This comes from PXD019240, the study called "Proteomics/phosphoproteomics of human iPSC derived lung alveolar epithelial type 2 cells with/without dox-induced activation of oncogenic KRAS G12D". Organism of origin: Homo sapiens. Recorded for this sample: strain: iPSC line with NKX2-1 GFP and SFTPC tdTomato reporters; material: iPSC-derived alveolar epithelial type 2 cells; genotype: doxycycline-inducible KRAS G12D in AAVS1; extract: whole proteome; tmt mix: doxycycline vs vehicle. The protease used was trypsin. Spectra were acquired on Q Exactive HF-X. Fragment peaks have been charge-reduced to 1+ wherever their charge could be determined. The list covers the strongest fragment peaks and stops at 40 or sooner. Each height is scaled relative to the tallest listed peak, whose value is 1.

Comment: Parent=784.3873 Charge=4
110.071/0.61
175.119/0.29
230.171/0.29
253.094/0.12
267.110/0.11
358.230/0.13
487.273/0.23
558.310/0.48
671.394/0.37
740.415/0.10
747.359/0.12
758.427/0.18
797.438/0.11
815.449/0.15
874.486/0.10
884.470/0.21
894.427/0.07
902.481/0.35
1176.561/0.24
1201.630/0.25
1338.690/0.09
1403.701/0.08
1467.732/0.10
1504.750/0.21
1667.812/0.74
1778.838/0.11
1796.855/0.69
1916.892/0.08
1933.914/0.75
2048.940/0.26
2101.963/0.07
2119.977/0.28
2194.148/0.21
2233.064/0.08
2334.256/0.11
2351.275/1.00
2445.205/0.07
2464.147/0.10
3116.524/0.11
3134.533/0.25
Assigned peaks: 175.119 y1, 747.359 y7, 894.427 y8, 1176.561 y11, 1403.701 y13, 1504.750 y14, 1667.812 y15, 1796.855 y16, 1933.914 y17, 2048.940 y18, 2119.977 y19, 2233.064 y20, 2464.147 y23, 358.230 b1, 487.273 b2, 558.310 b3, 671.394 b4, 758.427 b5, 815.449 b6, 902.481 b7, 1201.630 b10, 1338.690 b11, 1467.732 b12, 2445.205 b21, 1778.838 y16-H2O, 1916.892 y17-NH3, 2101.963 y19-H2O, 740.415 b5-H2O, 797.438 b6-H2O, 884.470 b7-H2O, 874.486 a7, 3134.533 precursor, 253.094 internal DH, 267.110 internal HE, 110.071 H immonium, 230.171 whole tag
Putative IDs:
  [+229.1629]-QEALSGSLADHEYTARPNAFGMAQANR (99%)
Modifications: a TMT 6/10/11-plex tag on the N-terminus | Theoretical neutral mass: 3133.5202 Da | Precursor mass error: -0.0 ppm | Cleavages seen: 19 of 26 | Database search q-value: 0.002 | Neutral mass: 3133.520 Da